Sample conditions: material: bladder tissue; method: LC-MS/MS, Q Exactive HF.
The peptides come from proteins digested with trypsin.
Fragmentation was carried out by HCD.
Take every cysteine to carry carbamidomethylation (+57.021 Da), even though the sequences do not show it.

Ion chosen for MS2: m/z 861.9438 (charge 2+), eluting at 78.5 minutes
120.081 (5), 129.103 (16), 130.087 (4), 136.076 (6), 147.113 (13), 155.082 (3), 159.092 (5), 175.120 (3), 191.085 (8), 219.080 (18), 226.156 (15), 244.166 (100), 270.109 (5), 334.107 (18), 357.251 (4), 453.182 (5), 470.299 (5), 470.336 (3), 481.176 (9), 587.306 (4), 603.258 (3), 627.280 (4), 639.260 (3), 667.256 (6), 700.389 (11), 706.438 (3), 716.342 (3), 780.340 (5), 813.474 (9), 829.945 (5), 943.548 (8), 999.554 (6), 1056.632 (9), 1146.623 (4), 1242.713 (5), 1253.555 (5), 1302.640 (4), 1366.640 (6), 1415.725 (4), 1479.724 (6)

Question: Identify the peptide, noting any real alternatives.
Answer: M(ox)ADFWLTEKDLIPK, probability 0.99

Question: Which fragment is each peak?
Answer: 244.166 is y(2), 334.107 is b(3), 219.080 is b(2), 129.103 is y(1)-H2O, 226.156 is y(2)-H2O, 147.113 is y(1), 1056.632 is y(9), 481.176 is b(4), 191.085 is a(2), 943.548 is y(8), 667.256 is b(5), 1479.724 is b(12), 1366.640 is b(11), 1242.713 is y(10), 829.945 is parent-CH4SO²⁺, 453.182 is a(4), 120.081 is immonium F, 1253.555 is b(10), 270.109 is b(3)-CH4SO, 780.340 is b(6), 159.092 is immonium W, 470.299 is internal KDLI, 130.087 is y(1)-NH3, 627.280 is b(10)²⁺, 357.251 is y(3), 1415.725 is b(12)-CH4SO, 1302.640 is b(11)-CH4SO, 603.258 is b(5)-CH4SO, 639.260 is a(5), 155.082 is b(2)-CH4SO, 716.342 is b(6)-CH4SO, 470.336 is y(4)

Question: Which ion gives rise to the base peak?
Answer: The signal at m/z 244.166 corresponds to y(2), namely the last 2 residues (PK), charge 1+.

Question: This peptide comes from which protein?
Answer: Large ribosomal subunit protein bL17m (MRPL17, Q9NRX2), residues 75 to 88.